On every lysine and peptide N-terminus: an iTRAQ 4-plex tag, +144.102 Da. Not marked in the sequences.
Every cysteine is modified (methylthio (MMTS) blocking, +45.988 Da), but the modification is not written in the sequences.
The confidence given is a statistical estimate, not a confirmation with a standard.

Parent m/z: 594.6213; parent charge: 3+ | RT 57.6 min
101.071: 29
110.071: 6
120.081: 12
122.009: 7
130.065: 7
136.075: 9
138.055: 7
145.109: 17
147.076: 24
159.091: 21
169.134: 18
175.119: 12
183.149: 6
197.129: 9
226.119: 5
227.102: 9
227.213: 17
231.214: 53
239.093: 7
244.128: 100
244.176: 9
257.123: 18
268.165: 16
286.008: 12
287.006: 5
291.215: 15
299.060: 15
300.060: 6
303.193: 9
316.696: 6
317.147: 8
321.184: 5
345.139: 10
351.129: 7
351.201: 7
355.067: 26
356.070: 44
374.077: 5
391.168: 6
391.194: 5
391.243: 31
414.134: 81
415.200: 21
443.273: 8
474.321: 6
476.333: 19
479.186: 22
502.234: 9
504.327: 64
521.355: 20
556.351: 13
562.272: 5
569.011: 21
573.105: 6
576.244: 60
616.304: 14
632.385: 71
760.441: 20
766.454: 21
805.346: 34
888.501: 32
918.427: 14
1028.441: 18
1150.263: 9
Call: VFLQQQCSPVAM(ox)PQ
Estimated probability: 0.99
Close rivals: n/a
Elemental formula: C74[13C]3H124N19[15N]O22S3 | Calculated mass: 1780.8432 Da | Backbone bonds with an ion: 8 of 13 | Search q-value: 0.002 | Measured neutral mass: 1780.842 Da | Termini: one end was not made by the enzyme | Order taken from the database: C7-M12
Assigned peaks: y1 (147.08), y2 (244.13), b1 (244.18), b2 (391.24), b3 (504.33), b4 (632.39), b5 (760.44), b6 (888.50), y2-H2O (226.12), y2-NH3 (227.10), a3 (476.33), internal PVA (268.17), internal PVAM(ox) (415.20), immonium Q (101.07), immonium F (120.08), tag ion (145.11)

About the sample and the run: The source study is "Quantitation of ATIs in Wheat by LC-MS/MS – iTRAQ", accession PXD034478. The study covers Triticum aestivum and Triticum turgidum subsp. durum. The sample: material: wholemeal flour (grain); extract: total extractable protein (50% 1-propanol, Tris-HCl, DTT), tryptic peptides; itraq mix: control cultivar (114, 116) and ATI-silenced line (115, 117). The proteins underwent trypsin digestion. The data come from Q Exactive HF.